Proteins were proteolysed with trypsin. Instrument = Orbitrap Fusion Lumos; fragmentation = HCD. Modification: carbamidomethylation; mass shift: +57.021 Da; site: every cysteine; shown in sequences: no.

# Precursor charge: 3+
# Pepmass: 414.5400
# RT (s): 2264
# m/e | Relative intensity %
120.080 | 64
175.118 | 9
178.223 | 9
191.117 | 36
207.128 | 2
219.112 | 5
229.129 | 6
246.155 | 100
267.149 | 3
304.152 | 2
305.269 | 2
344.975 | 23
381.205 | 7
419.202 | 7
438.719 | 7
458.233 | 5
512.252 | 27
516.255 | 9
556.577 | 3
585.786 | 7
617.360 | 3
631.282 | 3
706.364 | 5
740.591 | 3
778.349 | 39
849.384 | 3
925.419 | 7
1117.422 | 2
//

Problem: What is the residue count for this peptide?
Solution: A total of 10 residues.

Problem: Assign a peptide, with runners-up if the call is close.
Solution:
1. AFFDRFPDAR, probability 0.99

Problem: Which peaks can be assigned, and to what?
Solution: 120.080 is immonium F | 175.118 is y1 | 191.117 is a2 | 219.112 is b2 | 229.129 is y2-NH3 | 246.155 is y2 | 381.205 is y6^2+ | 419.202 is int FDR | 438.719 is y7^2+ | 458.233 is y4 | 512.252 is y8^2+ | 516.255 is int DRFP | 585.786 is y9^2+

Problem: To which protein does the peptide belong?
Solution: Steroid C26-monooxygenase (cyp140, I7G3R5), residues 397 to 406 (other genes whose proteins hold it: 1).

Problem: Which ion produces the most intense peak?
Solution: For m/z 246.155, the assignment is y2: the last 2 residues (AR), charge 1+.

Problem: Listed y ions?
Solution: y1, y2, y4, y6, y7, y8 and y9.